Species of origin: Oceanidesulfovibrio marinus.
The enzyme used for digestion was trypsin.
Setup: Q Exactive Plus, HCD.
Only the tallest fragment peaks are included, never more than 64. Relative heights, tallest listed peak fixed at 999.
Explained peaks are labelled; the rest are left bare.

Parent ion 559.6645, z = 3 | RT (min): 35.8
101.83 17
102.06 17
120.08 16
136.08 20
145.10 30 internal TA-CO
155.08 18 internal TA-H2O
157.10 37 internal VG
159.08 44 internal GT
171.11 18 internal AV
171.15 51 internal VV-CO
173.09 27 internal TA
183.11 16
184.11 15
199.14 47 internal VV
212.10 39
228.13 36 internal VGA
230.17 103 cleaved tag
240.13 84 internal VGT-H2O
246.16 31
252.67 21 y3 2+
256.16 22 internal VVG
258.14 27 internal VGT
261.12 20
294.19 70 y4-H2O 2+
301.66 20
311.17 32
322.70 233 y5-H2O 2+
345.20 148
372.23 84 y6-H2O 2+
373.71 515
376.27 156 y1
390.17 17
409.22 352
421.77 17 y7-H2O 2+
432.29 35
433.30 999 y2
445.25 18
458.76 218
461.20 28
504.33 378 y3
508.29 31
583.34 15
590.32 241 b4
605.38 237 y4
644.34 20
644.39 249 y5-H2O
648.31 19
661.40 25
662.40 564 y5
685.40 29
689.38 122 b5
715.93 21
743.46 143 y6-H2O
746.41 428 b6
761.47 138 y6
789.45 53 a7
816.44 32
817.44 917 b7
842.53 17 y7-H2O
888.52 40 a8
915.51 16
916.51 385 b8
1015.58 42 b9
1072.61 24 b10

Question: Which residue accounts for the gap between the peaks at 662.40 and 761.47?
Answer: The spacing of 99.07 matches valine (V), whose residue mass is 99.07.

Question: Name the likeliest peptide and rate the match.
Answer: [+229.1629]-TGAMVGAVVGTAGK[+229.1629] - very strong

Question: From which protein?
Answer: UPF0173 metal-dependent hydrolase E8L03_19450 (E8L03_19450, A0ABX6NJV4), residues 67 to 80.

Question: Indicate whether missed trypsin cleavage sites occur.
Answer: No.